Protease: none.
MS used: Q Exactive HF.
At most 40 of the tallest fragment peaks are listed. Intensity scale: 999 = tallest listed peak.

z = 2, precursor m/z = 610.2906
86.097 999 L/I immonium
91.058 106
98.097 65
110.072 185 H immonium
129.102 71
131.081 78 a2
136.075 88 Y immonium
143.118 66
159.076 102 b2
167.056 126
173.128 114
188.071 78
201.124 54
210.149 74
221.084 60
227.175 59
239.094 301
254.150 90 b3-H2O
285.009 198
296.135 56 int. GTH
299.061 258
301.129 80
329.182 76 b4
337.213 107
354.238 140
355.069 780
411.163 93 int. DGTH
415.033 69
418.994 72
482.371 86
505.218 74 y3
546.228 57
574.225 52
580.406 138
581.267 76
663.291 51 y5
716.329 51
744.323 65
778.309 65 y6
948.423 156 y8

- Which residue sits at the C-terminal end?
  It is tryptophan (W).

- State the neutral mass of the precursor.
  First m/z − 1.00728, then × 2: 1218.567 Da.

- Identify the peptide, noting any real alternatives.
  ASLGIDGTHYW (0.99)

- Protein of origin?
  Dihydropyrimidinase-related protein 3 (DPYSL3, Q14195), residues 281 to 291.

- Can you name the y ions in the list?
  y3, y5, y6 and y8.

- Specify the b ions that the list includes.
  b2 and b4.